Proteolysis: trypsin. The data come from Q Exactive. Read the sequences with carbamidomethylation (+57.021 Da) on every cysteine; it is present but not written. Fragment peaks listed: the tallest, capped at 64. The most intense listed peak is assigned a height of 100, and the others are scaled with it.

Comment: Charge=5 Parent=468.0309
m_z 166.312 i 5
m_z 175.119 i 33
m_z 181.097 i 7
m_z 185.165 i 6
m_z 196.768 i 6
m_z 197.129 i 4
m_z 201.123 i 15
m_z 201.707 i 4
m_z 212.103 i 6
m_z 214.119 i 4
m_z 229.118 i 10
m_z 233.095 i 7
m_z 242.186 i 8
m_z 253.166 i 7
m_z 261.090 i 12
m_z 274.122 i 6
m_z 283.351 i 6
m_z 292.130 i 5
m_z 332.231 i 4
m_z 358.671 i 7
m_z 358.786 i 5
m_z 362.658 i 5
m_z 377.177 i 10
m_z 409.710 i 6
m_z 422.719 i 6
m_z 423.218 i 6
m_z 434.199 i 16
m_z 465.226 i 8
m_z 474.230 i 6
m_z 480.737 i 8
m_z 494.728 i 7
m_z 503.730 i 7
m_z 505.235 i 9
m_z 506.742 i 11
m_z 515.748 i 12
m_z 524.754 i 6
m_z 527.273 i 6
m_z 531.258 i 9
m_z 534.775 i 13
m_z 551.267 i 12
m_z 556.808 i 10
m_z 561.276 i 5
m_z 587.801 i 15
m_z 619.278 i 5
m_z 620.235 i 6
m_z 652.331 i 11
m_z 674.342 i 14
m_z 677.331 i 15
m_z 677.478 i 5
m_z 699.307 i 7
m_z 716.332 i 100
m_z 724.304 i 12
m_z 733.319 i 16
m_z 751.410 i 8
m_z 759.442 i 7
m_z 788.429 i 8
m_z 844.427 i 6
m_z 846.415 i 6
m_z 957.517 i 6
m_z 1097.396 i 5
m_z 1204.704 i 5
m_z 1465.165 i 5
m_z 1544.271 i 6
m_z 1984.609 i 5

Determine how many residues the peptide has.
Length: 21 residues.

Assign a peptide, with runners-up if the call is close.
1. ICANHHITTAMELKPNAGSDR (very strong, 99%)

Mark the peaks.
y(1) = 175.119, int. PN = 212.103, int. ME-CO = 233.095, int. LK = 242.186, int. ME = 261.090, b(2) = 274.122, y(7)++ = 358.671, y(3) = 377.177, y(8)++ = 422.719, y(4) = 434.199, b(8)-H2O++ = 465.226, b(8)++ = 474.230, y(5) = 505.235, b(9)-H2O++ = 515.748, b(9)++ = 524.754, y(10)-H2O++ = 534.775, b(10)-H2O++ = 551.267, y(6) = 619.278, y(7)-NH3 = 699.307, y(7) = 716.332, b(6) = 733.319, y(8) = 844.427, b(7) = 846.415, y(9) = 957.517